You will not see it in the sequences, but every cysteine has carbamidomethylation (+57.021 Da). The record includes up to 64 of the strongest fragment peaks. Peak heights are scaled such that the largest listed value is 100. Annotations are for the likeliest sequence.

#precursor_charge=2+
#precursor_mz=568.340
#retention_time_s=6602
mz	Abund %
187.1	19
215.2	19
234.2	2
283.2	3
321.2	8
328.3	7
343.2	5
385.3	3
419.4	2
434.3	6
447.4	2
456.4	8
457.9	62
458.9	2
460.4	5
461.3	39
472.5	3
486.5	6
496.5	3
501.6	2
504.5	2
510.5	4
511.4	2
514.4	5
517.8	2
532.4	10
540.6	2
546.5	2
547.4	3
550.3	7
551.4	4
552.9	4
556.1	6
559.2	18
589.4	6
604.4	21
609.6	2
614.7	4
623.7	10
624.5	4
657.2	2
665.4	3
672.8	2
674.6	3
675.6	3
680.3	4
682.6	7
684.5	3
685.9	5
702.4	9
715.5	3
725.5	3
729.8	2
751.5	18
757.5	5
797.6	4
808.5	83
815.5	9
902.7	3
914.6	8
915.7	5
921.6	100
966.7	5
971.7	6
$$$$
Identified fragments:
mz,ion
234.2,y2 +SK
321.2,y3 +S
434.3,y4 +L
547.4,y5 +L
604.4,y6 +G
751.5,y7 +F
808.5,y8 +G
921.6,y9 +I
461.3,y9^2+
215.2,b2 +TL
328.3,b3 +I
385.3,b4 +G
532.4,b5 +F
589.4,b6 +G
702.4,b7 +L
815.5,b8 +L
902.7,b9 +S
514.4,b5-H2O
684.5,b7-H2O
797.6,b8-H2O
971.7,b10-H2O
187.1,a2
559.2,precursor-H2O^2+
Sequences that fit:
1. TLIGFGLLSSK: 0.99
Mods: none; Backbone bonds with an ion: 8 of 10; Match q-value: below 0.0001; Source protein: Clumping factor A (clfA, Q53653); Species: Staphylococcus aureus; Observed mass: 1134.665 Da; Order taken from the database: T1-L2, S10-K11

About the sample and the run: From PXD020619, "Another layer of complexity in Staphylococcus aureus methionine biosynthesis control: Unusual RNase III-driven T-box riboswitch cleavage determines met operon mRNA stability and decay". The sample is from Staphylococcus aureus subsp. aureus str. Newman. Protein digestion was performed with trypsin. Precursors were fragmented using CID. Fragments were measured at unit resolution, so match them within 0.5 m/z.